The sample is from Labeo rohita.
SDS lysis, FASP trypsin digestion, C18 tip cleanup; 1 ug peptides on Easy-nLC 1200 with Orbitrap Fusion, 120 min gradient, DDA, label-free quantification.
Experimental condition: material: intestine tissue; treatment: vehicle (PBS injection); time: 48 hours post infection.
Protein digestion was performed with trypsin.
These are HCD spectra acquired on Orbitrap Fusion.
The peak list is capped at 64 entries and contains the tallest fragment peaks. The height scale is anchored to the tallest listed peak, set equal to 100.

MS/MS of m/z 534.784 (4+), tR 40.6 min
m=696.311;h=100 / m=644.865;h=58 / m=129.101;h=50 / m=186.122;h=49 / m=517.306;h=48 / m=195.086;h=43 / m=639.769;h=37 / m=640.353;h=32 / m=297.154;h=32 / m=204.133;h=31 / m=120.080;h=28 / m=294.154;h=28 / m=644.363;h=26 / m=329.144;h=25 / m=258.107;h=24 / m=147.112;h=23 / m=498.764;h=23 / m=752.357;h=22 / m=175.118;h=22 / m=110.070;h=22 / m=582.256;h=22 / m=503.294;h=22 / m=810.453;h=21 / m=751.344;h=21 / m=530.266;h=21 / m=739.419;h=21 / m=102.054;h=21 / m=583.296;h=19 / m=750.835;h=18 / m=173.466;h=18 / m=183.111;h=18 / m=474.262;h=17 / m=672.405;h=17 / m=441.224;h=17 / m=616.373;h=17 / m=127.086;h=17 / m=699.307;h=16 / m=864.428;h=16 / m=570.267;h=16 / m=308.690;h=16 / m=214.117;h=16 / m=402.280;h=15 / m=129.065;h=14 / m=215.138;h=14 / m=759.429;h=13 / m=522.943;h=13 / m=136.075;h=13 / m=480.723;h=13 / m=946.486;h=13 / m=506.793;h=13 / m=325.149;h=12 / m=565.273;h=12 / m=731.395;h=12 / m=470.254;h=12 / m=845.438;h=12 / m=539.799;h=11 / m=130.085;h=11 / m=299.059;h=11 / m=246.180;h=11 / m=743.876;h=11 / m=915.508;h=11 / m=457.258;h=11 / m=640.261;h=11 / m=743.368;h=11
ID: QGGVASGFHHVLTNDVDVKR
Probability: 0.90
PTMs: none
Formula: C92H146N30O29
Calculated monoisotopic mass: 2135.0872 Da
Share of listed intensity explained: 18%
Bonds covered: 7 of 19
Measured neutral mass: 2135.107 Da
Explained peaks: 175.118 = y1; 402.280 = y3; 517.306 = y4; 616.373 = y5; 308.690 = y5++; 731.395 = y6; 845.438 = y7; 946.486 = y8; 325.149 = b4-NH3; 480.723 = b10-H2O++; 530.266 = p-H2O++++; 110.070 = Imm-H; 120.080 = Imm-F